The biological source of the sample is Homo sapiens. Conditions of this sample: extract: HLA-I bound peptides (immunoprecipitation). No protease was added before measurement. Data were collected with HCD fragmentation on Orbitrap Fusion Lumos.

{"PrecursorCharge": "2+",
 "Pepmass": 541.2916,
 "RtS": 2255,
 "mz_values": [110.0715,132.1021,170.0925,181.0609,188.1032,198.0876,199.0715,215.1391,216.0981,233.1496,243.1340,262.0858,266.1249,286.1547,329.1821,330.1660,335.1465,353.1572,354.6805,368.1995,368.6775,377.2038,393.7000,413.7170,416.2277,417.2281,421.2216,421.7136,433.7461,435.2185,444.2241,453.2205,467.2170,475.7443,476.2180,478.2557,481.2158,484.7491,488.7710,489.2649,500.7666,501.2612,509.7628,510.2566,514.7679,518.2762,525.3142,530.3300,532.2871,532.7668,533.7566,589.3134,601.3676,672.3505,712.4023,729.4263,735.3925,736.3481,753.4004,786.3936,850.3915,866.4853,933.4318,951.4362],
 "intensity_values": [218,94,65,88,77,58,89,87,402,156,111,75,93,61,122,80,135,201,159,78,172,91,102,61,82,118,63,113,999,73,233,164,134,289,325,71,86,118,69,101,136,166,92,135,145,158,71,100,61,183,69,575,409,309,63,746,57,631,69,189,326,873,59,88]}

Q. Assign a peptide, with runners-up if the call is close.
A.
  SQHQARIEI, probability 99%

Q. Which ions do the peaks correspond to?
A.
132.1021 y1+
530.3300 y4+
601.3676 y5+
729.4263 y6+
866.4853 y7+
433.7461 y7++
216.0981 b2+
353.1572 b3+
481.2158 b4+
354.6805 b6++
475.7443 b8++
243.1340 y2-H2O+
712.4023 y6-NH3+
488.7710 y8-H2O++
489.2649 y8-NH3++
198.0876 b2-H2O+
199.0715 b2-NH3+
335.1465 b3-H2O+
188.1032 a2+
453.2205 a4+
532.2871 parent-H2O++
266.1249 int. QH
110.0715 imm(H)

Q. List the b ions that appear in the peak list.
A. b2, b3, b4, b6 and b8.

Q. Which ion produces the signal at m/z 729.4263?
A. The ion y6+ accounts for m/z 729.4263: the last 6 residues (QARIEI), charge 1+.